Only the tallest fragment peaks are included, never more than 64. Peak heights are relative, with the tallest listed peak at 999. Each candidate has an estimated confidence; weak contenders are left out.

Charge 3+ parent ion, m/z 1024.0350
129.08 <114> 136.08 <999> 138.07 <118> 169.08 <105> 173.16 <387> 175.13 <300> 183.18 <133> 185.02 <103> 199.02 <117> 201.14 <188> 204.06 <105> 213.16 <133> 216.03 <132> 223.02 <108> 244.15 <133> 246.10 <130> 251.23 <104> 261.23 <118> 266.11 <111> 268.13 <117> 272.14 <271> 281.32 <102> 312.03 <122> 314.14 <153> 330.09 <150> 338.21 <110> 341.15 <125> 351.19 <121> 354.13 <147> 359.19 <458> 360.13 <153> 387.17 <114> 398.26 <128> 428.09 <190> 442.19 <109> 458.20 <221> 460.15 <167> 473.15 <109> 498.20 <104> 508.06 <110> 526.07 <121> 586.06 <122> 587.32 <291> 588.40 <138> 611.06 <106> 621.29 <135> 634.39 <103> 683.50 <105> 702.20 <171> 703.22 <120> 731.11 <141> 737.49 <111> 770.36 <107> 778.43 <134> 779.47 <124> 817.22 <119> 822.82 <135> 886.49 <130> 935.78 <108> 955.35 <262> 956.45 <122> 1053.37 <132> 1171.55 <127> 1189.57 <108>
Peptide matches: none found

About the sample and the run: Species of origin: Mus musculus. Spectrometer: Orbitrap Fusion Lumos. Expect fragment mass errors of up to 0.5 m/z.